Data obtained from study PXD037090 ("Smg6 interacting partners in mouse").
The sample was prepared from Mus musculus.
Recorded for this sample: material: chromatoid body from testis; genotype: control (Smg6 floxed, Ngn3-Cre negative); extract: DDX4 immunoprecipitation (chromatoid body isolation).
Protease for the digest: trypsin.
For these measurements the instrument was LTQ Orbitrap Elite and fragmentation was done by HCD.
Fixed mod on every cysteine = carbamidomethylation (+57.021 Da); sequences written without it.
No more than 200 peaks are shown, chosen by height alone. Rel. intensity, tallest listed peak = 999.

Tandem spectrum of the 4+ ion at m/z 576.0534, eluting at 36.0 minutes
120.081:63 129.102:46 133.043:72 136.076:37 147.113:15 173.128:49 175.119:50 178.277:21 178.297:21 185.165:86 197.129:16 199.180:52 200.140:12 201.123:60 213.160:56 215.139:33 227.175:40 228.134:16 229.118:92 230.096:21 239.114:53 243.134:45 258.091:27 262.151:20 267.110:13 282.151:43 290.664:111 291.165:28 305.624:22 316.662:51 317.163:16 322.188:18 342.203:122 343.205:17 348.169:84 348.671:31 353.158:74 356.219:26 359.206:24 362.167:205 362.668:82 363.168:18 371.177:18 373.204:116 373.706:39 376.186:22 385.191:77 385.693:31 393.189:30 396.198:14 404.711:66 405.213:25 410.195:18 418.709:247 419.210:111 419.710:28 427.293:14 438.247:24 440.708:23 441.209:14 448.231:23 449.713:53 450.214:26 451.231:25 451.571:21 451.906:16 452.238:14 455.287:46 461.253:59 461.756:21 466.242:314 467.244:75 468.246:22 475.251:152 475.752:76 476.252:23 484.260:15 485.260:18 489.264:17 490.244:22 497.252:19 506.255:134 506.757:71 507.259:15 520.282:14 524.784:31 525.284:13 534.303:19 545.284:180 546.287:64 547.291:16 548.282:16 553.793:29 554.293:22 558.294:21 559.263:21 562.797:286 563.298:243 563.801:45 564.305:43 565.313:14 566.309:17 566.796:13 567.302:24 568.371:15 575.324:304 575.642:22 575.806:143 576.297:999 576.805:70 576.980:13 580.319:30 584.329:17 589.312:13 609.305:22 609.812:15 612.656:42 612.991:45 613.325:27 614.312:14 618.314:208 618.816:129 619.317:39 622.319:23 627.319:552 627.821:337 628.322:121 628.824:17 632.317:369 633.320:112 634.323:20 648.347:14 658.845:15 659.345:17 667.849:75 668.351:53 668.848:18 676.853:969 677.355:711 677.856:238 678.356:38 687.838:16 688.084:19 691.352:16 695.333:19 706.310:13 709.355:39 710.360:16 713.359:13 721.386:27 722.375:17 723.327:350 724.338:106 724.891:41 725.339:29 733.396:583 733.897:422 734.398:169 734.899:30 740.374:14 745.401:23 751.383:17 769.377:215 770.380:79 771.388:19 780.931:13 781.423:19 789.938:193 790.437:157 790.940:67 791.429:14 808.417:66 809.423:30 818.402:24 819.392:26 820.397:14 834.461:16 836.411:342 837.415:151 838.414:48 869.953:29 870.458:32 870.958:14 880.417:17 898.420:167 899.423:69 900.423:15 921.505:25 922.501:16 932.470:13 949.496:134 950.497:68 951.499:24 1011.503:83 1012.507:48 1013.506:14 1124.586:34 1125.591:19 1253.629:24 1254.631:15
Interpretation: THNLPCLLVELLEHSPWSR
Match probability: 99%
Theoretical neutral mass: 2300.1736 Da; Precursor error: +4.7 ppm; Matched intensity: 78%; Bonds covered: 17 of 18; Protein match: Zinc finger MYND domain-containing protein 10 (Zmynd10, Q99ML0); Residues whose order the peaks leave open: T1-H2
Explained peaks: 133.043 is immonium C(cam), 175.119 is y1, 185.165 is LV-CO internal, 199.180 is LL-CO internal, 200.140 is NL-CO internal, 201.123 is VE-CO internal, 213.160 is LV internal, 215.139 is EL-CO internal, 227.175 is LL internal, 228.134 is NL internal, 229.118 is VE internal, 230.096 is PC-CO internal, 239.114 is b2, 243.134 is EL internal, 258.091 is PC internal, 262.151 is y2, 267.110 is EH internal, 282.151 is b5++, 316.662 is y5++, 317.163 is y5++ M+1, 342.203 is LVE internal, 343.205 is LVE internal M+1, 353.158 is b3, 356.219 is ELL internal, 362.167 is b6++, 362.668 is b6++ M+1, 363.168 is b6++ M+2, 371.177 is LPC internal, 376.186 is y6-H2O++, 385.191 is y6++, 385.693 is y6++ M+1, 410.195 is b7-NH3++, 418.709 is b7++, 419.210 is b7++ M+1, 419.710 is b7++ M+2, 438.247 is a4, 440.708 is y7-H2O++, 441.209 is y7-H2O++ M+1, 448.231 is y3, 449.713 is y7++, 450.214 is y7++ M+1, 455.287 is LLVE internal, 466.242 is b4, 467.244 is b4 M+1, 468.246 is b4 M+2, 475.251 is b8++, 475.752 is b8++ M+1, 476.252 is b8++ M+2, 484.260 is LPCL internal, 485.260 is ELLE internal, 489.264 is y12+++, 497.252 is y8-H2O++, 506.255 is y8++, 506.757 is y8++ M+1, 507.259 is y8++ M+2, 524.784 is b9++, 525.284 is b9++ M+1, 545.284 is y4, 546.287 is y4 M+1, 547.291 is y4 M+2, 553.793 is y9-H2O++, 554.293 is y9-H2O++ M+1, 562.797 is y9++, 563.298 is y9++ M+1, 563.801 is y9++ M+2, 564.305 is y9++ M+3, 589.312 is b10++, 612.656 is y15+++, 612.991 is y15+++ M+1, 613.325 is y15+++ M+2, 614.312 is y5-H2O, 618.314 is y10-H2O++, 618.816 is y10-H2O++ M+1, 619.317 is y10-H2O++ M+2, 627.319 is y10++, 627.821 is y10++ M+1, 628.322 is y10++ M+2, 628.824 is y10++ M+3, 632.317 is y5, 633.320 is y5 M+1, 634.323 is y5 M+2, 667.849 is y11-H2O++, 668.351 is y11-H2O++ M+1, 668.848 is y11-H2O++ M+2, 676.853 is y11++, 677.355 is y11++ M+1, 677.856 is y11++ M+2, 678.356 is y11++ M+3, 695.333 is a6, 723.327 is b6, 733.396 is y12++, 733.897 is y12++ M+1, 734.398 is y12++ M+2, 734.899 is y12++ M+3, 769.377 is y6, 770.380 is y6 M+1, 771.388 is y6 M+2, 780.931 is y13-H2O++, 781.423 is y13-NH3++, 789.938 is y13++, 790.437 is y13++ M+1, 790.940 is y13++ M+2, 808.417 is a7, 809.423 is a7 M+1, 818.402 is b7-H2O, 819.392 is b7-NH3, 820.397 is b7-NH3 M+1, 836.411 is b7, 837.415 is b7 M+1, 838.414 is b7 M+2, 869.953 is y14++, 870.458 is y14++ M+1, 870.958 is y14++ M+2, 898.420 is y7, 899.423 is y7 M+1, 900.423 is y7 M+2, 921.505 is a8, 922.501 is a8 M+1, 932.470 is b8-NH3, 949.496 is b8, 950.497 is b8 M+1, 951.499 is b8 M+2, 1011.503 is y8, 1012.507 is y8 M+1, 1013.506 is y8 M+2, 1124.586 is y9, 1125.591 is y9 M+1, 1253.629 is y10, 1254.631 is y10 M+1